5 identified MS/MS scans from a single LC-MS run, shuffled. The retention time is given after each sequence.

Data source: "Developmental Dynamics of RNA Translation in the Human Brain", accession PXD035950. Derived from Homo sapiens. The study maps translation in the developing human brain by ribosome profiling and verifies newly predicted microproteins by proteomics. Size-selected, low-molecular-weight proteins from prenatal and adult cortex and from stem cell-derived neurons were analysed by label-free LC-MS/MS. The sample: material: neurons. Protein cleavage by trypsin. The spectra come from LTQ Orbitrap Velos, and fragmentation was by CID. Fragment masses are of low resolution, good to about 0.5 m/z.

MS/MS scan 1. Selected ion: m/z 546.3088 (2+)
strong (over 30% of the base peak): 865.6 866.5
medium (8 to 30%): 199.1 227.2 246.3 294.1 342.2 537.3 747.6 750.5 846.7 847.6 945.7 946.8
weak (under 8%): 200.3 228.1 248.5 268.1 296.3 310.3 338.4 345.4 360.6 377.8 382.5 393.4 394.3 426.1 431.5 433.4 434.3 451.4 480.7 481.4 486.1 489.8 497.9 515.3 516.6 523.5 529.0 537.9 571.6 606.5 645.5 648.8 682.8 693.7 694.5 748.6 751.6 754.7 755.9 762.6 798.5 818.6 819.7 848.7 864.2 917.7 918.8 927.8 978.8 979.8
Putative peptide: LLDGSNVVFK
Estimated confidence: 99%
Peak labels:
a2: 199.1
b2: 227.2
y2: 294.1
b3: 342.2
y3: 393.4
y8++: 433.4
y9++: 489.8
p-H2O++: 537.3
y5: 606.5
y7: 750.5
y7 13C: 751.6
b8: 798.5
y8: 865.6
y8 13C: 866.5
b9: 945.7
b9 13C: 946.8
Eluted at 67.3 min

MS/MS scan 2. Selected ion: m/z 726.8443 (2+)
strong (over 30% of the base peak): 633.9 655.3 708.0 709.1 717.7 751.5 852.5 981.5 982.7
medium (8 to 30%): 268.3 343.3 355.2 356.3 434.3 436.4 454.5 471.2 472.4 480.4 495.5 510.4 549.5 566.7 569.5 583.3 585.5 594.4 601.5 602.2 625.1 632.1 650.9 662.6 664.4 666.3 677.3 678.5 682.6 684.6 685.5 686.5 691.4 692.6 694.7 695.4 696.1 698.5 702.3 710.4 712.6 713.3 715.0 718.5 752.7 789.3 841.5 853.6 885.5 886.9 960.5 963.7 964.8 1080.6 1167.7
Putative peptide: SVVSVETSDDGTTR
Estimated confidence: 99%
Peak labels:
b3-H2O: 268.3
y4: 434.3
b5-H2O: 454.5
b5: 472.4
y5: 549.5
b6-H2O: 583.3
b6: 601.5
y12++: 633.9
y6: 664.4
p-H2O++: 717.7
y7: 751.5
y7 13C: 752.7
y8: 852.5
y8 13C: 853.6
y9: 981.5
y9 13C: 982.7
y10: 1080.6
y11: 1167.7
Eluted at 37.8 min

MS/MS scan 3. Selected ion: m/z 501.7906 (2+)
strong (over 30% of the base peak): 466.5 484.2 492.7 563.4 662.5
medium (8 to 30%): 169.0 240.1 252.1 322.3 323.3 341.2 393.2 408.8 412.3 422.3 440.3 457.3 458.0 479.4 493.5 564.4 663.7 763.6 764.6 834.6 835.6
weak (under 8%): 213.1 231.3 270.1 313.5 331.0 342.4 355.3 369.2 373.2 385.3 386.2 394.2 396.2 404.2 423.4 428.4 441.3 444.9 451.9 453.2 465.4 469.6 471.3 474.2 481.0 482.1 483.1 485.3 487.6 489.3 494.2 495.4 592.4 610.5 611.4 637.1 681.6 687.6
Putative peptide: APATVGLAFR
Estimated confidence: 99%
Peak labels:
b2: 169.0
b3: 240.1
y2: 322.3
b4: 341.2
y3: 393.2
y8-H2O++: 408.8
a5: 412.3
b5-H2O: 422.3
b5-H2O 13C: 423.4
b5: 440.3
b5 13C: 441.3
y9-H2O++: 457.3
y9++: 466.5
b6-H2O: 479.4
y4-NH3: 489.3
p-H2O++: 492.7
y5: 563.4
y5 13C: 564.4
b7-H2O: 592.4
b7: 610.5
y6: 662.5
y6 13C: 663.7
b8: 681.6
y7: 763.6
y8: 834.6
y8 13C: 835.6
Eluted at 63.9 min

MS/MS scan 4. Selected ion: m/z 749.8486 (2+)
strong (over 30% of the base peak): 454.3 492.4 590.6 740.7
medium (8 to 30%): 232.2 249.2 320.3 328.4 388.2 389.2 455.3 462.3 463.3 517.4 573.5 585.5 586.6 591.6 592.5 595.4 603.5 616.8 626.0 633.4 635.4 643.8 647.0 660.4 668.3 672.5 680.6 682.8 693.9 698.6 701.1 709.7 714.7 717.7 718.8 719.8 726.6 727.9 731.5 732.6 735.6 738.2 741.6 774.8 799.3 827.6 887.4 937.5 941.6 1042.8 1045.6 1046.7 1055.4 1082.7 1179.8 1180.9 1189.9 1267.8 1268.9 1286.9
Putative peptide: LVDETNM[Oxidation]YEGVGR
Estimated confidence: 99%
Peak labels:
y2: 232.2
b3: 328.4
y5: 517.4
b6: 672.5
y6: 680.6
p-H2O++: 740.7
y7: 827.6
y8: 941.6
y9: 1042.8
b11: 1267.8
b11 13C: 1268.9
Eluted at 43.3 min

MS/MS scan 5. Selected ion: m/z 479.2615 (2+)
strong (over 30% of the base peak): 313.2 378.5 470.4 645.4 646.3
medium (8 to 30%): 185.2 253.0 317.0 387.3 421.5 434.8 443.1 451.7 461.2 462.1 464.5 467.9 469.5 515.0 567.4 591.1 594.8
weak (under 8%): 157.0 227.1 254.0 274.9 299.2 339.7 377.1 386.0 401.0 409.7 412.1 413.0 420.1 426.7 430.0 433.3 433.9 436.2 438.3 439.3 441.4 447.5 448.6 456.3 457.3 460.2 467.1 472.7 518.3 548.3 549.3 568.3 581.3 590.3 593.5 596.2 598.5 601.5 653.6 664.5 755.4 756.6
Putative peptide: ALQPPEFR
Estimated confidence: 90%
Peak labels:
b2: 185.2
b3: 313.2
y6-H2O++: 378.5
y6++: 387.3
y3-H2O: 433.3
y7-H2O++: 434.8
p-H2O++: 470.4
y4: 548.3
y5: 645.4
y5 13C: 646.3
Eluted at 56.7 min